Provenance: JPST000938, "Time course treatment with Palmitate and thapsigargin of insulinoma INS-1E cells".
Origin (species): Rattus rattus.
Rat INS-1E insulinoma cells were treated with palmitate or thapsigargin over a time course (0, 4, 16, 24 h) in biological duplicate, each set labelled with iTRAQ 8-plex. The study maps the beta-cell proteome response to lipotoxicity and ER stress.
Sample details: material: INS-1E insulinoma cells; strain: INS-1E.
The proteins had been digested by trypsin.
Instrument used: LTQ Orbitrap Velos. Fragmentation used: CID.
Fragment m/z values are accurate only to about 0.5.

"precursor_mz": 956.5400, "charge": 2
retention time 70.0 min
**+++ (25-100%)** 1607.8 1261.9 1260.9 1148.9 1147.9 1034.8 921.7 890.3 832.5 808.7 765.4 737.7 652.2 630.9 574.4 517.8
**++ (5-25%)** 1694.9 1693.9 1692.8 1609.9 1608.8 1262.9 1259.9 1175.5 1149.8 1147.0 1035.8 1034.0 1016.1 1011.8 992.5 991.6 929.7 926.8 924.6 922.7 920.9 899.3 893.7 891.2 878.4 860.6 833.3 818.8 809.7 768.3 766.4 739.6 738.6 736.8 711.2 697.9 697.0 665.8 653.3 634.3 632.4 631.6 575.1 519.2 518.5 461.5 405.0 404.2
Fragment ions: 652.2 is y6; 765.4 is y7; 878.4 is y8; 991.6 is y9; 1175.5 is y11; 737.7 is b1; 808.7 is b2; 921.7 is b3; 1034.8 is b4; 1147.9 is b5; 1260.9 is b6; 711.2 is b7^2; 768.3 is b9^2; 832.5 is b10^2; 890.3 is b11^2; 634.3 is y6-18; 860.6 is y8-18; 893.7 is a3; 653.3 is y6 isotope; 738.6 is b1 isotope; 766.4 is y7 isotope; 809.7 is b2 isotope; 922.7 is b3 isotope; 992.5 is y9 isotope; 1035.8 is b4 isotope; 1148.9 is b5 isotope; 1261.9 is b6 isotope
Leading candidate: (itraq8)-K(itraq8)ALLLLC(cam)GGEDD [probable]
Modifications: an iTRAQ 8-plex tag on the N-terminus, an iTRAQ 8-plex tag on K1 and carbamidomethylation on C7 | Elemental formula: C69[13C]14H142N20[15N]2O26S | Intensity explained: 59% | Cleavages seen: 10 of 11 | From protein: Annexin A5 (Anxa5, P14668) | Neutral mass: 1911.065 Da | Stretches of unproven order: none